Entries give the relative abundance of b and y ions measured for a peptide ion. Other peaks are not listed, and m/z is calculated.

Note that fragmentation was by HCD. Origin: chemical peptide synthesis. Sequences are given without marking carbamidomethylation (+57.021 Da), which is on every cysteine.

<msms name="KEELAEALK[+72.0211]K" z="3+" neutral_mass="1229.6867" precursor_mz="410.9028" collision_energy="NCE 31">
<m_z>147.113 230.660 250.639 258.145 266.179 286.158 347.229 350.679 366.219 387.187 422.761 460.313 500.271 531.350 542.798 571.309 660.393 700.351 731.430 771.388 884.472</m_z>
<rel_int>0.29 0.07 0.03 0.20 0.11 0.09 1.00 0.04 0.01 0.30 0.01 0.75 0.76 0.91 0.01 0.52 0.45 0.32 0.03 0.09 0.01</rel_int>
<label>"y1" "y3++" "b4++" "b2" "y4++" "b5++" "y2" "b6++" "y6++" "b3" "y7++" "y3" "b4" "y4" "b9++" "b5" "y5" "b6" "y6" "b7" "b8"</label>
</msms>

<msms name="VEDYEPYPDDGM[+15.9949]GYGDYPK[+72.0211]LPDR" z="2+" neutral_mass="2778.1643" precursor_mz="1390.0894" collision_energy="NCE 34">
<m_z>175.119 229.118 344.145 387.199 500.283 507.209 797.452 960.515 1075.542 1132.563 1295.627 1352.648</m_z>
<rel_int>0.44 0.16 0.37 1.00 0.24 0.08 0.75 0.62 0.08 0.21 0.07 0.14</rel_int>
<label>"y1" "b2" "b3" "y3" "y4" "b4" "y6" "y7" "y8" "y9" "y10" "y11"</label>
</msms>

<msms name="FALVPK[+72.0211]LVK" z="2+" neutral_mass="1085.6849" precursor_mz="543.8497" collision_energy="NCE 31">
<m_z>147.113 219.113 246.181 328.721 332.197 359.265 364.721 378.255 431.265 559.381 656.434 755.503 868.587 939.624</m_z>
<rel_int>0.16 1.00 0.01 0.16 0.28 0.06 0.02 0.02 0.06 0.21 0.66 0.23 0.17 0.06</rel_int>
<label>"y1" "b2" "y2" "y5++" "b3" "y3" "b6++" "y6++" "b4" "y4" "y5" "y6" "y7" "y8"</label>
</msms>

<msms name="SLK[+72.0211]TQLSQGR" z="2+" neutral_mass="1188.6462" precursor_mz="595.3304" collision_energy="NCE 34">
<m_z>175.119 201.123 232.140 360.199 401.239 447.231 495.272 502.287 560.315 630.346 688.374 743.430 789.421 989.537</m_z>
<rel_int>0.12 0.09 0.07 0.07 0.24 0.32 0.07 0.03 0.25 0.01 0.39 0.01 1.00 0.44</rel_int>
<label>"y1" "b2" "y2" "y3" "b3" "y4" "y8++" "b4" "y5" "b5" "y6" "b6" "y7" "y8"</label>
</msms>

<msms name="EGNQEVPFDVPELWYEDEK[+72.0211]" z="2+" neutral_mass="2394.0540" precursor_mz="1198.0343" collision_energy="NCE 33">
<m_z>187.071 301.114 348.177 429.173 463.203 558.215 592.246 657.284 755.309 941.389 1054.473 1280.568 1379.637 1494.663 1738.785</m_z>
<rel_int>0.05 0.12 0.05 0.26 0.08 0.26 0.21 0.13 0.39 0.44 0.24 1.00 0.40 0.13 0.95</rel_int>
<label>"b2" "b3" "y2" "b4" "y3" "b5" "y4" "b6" "y5" "y6" "y7" "y9" "y10" "y11" "y13"</label>
</msms>

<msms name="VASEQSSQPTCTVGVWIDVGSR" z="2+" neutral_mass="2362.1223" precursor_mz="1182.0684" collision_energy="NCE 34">
<m_z>171.113 175.119 258.145 319.172 387.187 418.241 515.246 533.268 602.278 646.352 832.431 931.500 988.521 1087.589 1188.637 1348.668 1449.715 1546.768 1674.827 1761.859 1848.891</m_z>
<rel_int>0.06 0.15 0.09 0.16 0.07 0.41 0.06 0.25 0.04 0.10 0.34 0.07 0.40 0.12 0.12 0.10 0.07 1.00 0.07 0.14 0.07</rel_int>
<label>"b2" "y1" "b3" "y3" "b4" "y4" "b5" "y5" "b6" "y6" "y7" "y8" "y9" "y10" "y11" "y12" "y13" "y14" "y15" "y16" "y17"</label>
</msms>

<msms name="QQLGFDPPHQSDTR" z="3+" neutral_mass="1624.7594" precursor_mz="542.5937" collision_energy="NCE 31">
<m_z>175.119 257.124 276.167 370.208 372.175 391.194 420.702 469.228 526.741 606.284 628.786 675.807 685.328 689.325 743.343 840.396 937.449 1020.490 1052.476 1369.650</m_z>
<rel_int>0.09 0.10 0.76 0.03 0.16 0.03 0.19 1.00 0.09 0.11 0.16 0.02 0.06 0.01 0.08 0.18 0.11 0.01 0.01 0.01</rel_int>
<label>"y1" "b2" "y2" "b3" "y6++" "y3" "y7++" "y8++" "y9++" "y5" "y11++" "b12++" "y12++" "b6" "y6" "y7" "y8" "b9" "y9" "y12"</label>
</msms>

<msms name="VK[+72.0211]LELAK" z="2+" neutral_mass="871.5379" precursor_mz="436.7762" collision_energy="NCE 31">
<m_z>147.113 218.150 300.192 331.234 387.242 413.276 460.277 542.318 573.361 655.403 773.477</m_z>
<rel_int>1.00 0.22 0.30 0.25 0.11 0.04 0.11 0.07 0.64 0.01 0.43</rel_int>
<label>"y1" "y2" "b2" "y3" "y6++" "b3" "y4" "b4" "y5" "b5" "y6"</label>
</msms>

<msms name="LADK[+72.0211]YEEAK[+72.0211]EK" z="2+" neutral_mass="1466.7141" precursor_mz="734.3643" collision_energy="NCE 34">
<m_z>147.113 185.128 276.155 300.155 461.214 476.271 500.271 547.309 676.351 805.394 968.457 1168.573 1283.600 1354.637</m_z>
<rel_int>0.32 0.26 0.22 0.13 0.04 0.40 0.05 0.33 0.26 0.61 1.00 0.20 0.21 0.14</rel_int>
<label>"y1" "b2" "y2" "b3" "b7++" "y3" "b4" "y4" "y5" "y6" "y7" "y8" "y9" "y10"</label>
</msms>